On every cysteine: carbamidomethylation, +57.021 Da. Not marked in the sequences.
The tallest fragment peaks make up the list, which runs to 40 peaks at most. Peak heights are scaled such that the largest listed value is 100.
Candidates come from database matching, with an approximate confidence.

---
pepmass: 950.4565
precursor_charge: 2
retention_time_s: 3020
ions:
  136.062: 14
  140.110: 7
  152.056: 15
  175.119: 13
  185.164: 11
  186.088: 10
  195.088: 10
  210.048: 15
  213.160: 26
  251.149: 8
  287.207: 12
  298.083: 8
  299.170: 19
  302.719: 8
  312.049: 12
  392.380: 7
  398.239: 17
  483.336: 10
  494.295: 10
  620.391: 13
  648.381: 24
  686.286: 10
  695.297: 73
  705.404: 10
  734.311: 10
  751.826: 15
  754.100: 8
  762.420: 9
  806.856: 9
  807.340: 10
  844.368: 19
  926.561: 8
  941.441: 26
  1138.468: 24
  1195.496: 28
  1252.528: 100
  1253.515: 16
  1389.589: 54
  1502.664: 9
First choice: VLGQLHGGPSSCSATGTN(deam)R [0.80]; alternatively none of these [0.20]
Precursor neutral mass: 1898.898 Da
Ion assignments: 175.119 -> y1 +R; 1138.468 -> y11; 1195.496 -> y12 +G; 1252.528 -> y13 +G; 1389.589 -> y14 +H; 695.297 -> y14++; 1502.664 -> y15 +L; 751.826 -> y15++; 844.368 -> y17++ +GQ; 213.160 -> b2 +VL; 398.239 -> b4 +GQ; 648.381 -> b6 +LH; 705.404 -> b7 +G; 762.420 -> b8 +G; 686.286 -> y14-H2O++; 806.856 -> y16-H2O++; 807.340 -> y16-NH3++; 494.295 -> b5-NH3; 185.164 -> a2; 620.391 -> a6; 941.441 -> prec-H2O++; 186.088 -> internal GQ; 195.088 -> internal HG; 251.149 -> internal LH; 299.170 -> internal LGQ

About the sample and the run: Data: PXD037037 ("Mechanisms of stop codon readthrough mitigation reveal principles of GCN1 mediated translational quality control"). The study's record names Caenorhabditis elegans and Homo sapiens. Protein cleavage by trypsin. The measurements used Q Exactive HF as the mass spectrometer and HCD for fragmentation.